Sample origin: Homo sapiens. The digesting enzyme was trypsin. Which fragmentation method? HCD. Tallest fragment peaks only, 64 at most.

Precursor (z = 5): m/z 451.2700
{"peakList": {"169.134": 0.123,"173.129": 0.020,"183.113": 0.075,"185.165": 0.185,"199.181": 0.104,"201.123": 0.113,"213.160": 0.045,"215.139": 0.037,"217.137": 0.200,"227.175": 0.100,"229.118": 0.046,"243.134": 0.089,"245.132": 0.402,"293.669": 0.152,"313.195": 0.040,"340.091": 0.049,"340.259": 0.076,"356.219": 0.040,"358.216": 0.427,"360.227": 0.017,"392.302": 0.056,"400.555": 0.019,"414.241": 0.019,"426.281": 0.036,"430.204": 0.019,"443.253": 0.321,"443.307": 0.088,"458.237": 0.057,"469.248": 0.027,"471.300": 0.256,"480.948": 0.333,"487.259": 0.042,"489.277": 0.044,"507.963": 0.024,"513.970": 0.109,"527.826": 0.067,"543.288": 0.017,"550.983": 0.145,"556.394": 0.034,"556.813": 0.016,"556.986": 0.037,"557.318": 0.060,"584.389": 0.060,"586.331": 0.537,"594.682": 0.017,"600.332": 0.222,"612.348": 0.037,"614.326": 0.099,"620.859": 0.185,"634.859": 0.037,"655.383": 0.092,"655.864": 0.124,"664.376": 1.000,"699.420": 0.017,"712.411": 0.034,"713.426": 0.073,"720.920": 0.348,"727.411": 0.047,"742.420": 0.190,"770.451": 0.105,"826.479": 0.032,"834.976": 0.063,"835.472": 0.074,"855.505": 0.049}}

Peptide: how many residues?
The peptide is 20 residues long.

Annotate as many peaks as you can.
173.129: internal IS-CO
183.113: internal IS-H2O
185.165: internal VI-CO
199.181: internal LL-CO
201.123: internal IS
213.160: internal VI
215.139: internal LE-CO
217.137: a(2)
227.175: internal LL
229.118: internal EV
243.134: internal LE
245.132: b(2)
293.669: y(5)(2+)
340.259: internal LLL
356.219: internal LLE
358.216: b(3)
414.241: y(11)(3+)
430.204: internal SGER
443.253: y(12)(3+)
443.307: a(4)
471.300: b(4)
480.948: y(13)(3+)
489.277: y(4)
513.970: y(14)(3+)
527.826: y(9)(2+)
556.986: y(15)(3+)
557.318: y(15)(3+) M+1
584.389: b(5)
586.331: y(5)
594.682: y(16)(3+)
612.348: y(11)-NH3(2+)
620.859: y(11)(2+)
655.864: y(12)-NH3(2+)
664.376: y(12)(2+)
712.411: y(13)-NH3(2+)
713.426: b(6)
720.920: y(13)(2+)
770.451: y(14)(2+)
834.976: y(15)(2+)
835.472: y(15)(2+) M+1

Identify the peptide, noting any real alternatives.
LMLLLEVISGERLAKPERGK, 99%

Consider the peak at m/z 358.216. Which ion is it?
m/z 358.216 is labelled b(3), which refers to the first 3 residues (LML), charge 1+.